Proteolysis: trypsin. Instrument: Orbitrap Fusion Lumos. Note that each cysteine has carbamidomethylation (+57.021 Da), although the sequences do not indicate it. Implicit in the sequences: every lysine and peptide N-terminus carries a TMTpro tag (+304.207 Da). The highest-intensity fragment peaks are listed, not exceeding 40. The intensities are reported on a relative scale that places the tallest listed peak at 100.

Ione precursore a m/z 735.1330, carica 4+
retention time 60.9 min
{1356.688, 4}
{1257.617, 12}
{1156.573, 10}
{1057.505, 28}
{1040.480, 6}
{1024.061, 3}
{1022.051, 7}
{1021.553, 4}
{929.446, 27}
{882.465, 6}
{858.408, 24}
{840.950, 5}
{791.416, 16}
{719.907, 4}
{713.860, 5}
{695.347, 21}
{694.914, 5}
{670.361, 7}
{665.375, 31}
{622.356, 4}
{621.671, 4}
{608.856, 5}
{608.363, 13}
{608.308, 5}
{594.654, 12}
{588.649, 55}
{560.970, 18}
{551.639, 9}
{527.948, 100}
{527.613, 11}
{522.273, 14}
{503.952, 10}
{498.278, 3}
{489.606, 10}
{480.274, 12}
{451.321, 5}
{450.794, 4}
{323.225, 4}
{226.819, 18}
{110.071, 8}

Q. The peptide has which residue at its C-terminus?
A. Arginine, R.

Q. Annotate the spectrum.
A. 527.948 b7+++ | 665.375 b5++ | 1057.505 y9 | 929.446 y8 | 858.408 y7 | 695.347 y6 | 560.970 b8+++ | 791.416 b7++ | 1257.617 y11 | 594.654 b9+++ | 1156.573 y10 | 489.606 b6+++ | 110.071 imm(H) | 670.361 b11+++ | 882.465 b9-H2O++ | 1040.480 y9-NH3 | 608.308 y5 | 840.950 b8++ | 450.794 b2++ | 1356.688 y12

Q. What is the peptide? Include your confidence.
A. KYWENHDVTVQAYSSAQFR
Confidence: almost certain, 99%

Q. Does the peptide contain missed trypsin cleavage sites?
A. 1, namely after K1.